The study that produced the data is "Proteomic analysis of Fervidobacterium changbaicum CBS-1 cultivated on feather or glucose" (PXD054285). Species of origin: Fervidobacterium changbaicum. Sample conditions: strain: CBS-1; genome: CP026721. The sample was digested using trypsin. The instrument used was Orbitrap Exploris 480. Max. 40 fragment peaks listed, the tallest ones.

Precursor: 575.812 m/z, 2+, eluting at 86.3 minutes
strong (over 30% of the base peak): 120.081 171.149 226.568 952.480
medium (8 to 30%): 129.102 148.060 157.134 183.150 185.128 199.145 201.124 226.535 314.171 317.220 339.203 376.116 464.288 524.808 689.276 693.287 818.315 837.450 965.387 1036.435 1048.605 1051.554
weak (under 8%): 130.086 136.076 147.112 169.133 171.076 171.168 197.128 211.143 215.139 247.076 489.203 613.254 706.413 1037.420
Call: VVDMEIFGLK, 99%
Molecular formula: C53H87N11O15S
Calculated monoisotopic mass: 1149.6104 Da
Explained intensity: 57%
Cleavages seen: 7 of 9
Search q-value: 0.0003
Measured neutral mass: 1149.609 Da
Stretches of unproven order: E5-I6, G8-L9
Assigned peaks: 147.112 is y1+ +K, 317.220 is y3+ +GL, 464.288 is y4+ +F, 706.413 is y6+ +EI, 837.450 is y7+ +M, 952.480 is y8+ +D, 1051.554 is y9+ +V, 199.145 is b2+ +VV, 314.171 is b3+ +D, 129.102 is y1-H2O+, 130.086 is y1-NH3+, 171.149 is a2+, 247.076 is int(DM), 376.116 is int(DME), 489.203 is int(DMEI), 120.081 is immonium F